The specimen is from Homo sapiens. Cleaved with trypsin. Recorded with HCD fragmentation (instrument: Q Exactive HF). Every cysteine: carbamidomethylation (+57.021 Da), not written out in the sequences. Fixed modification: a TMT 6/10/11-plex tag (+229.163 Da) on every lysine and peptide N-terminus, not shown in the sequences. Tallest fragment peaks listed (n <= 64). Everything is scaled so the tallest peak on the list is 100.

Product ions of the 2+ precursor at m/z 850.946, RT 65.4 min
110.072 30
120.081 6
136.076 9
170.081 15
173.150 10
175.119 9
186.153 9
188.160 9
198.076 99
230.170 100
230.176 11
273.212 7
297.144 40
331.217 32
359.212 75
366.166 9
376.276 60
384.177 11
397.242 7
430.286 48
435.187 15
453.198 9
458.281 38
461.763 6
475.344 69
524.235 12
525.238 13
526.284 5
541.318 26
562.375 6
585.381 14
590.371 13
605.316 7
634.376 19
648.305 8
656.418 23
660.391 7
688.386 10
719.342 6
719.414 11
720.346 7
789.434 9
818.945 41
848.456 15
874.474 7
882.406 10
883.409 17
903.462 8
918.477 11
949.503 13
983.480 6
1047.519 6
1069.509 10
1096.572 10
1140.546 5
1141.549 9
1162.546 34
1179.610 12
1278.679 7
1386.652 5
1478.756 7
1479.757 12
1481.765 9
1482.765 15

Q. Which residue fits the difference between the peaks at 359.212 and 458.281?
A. A gap of 99.069 fits valine (V), residue mass 99.068.

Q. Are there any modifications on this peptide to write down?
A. Yes, report oxidation on M3.

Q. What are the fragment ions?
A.
  120.081 imm(F)
  230.170 intact tag
  331.217 a1
  359.212 b1
  376.276 y1
  430.286 a2
  458.281 b2
  475.344 y2
  541.318 b3-64
  590.371 y3
  605.316 b3
  688.386 b4-64
  719.414 y4
  789.434 b5-64
  818.945 precursor-64(2+)
  848.456 y5
  918.477 b6-64
  949.503 y6
  1047.519 b7-64
  1096.572 y7
  1162.546 b8-64
  1179.610 y8-64
  1278.679 y9-64

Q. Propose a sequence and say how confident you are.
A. EVM(+15.99)FTEEDVK
Certainty: confident, 99%
Next best: -

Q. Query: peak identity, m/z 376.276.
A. m/z 376.276 = y1; the last residue (K), charge 1+.

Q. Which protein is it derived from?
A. Ribosomal protein S6 kinase alpha-1 (RPS6KA1, Q15418), residues 156 to 165 (shared; other genes: 2).

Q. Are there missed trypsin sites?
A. There are none.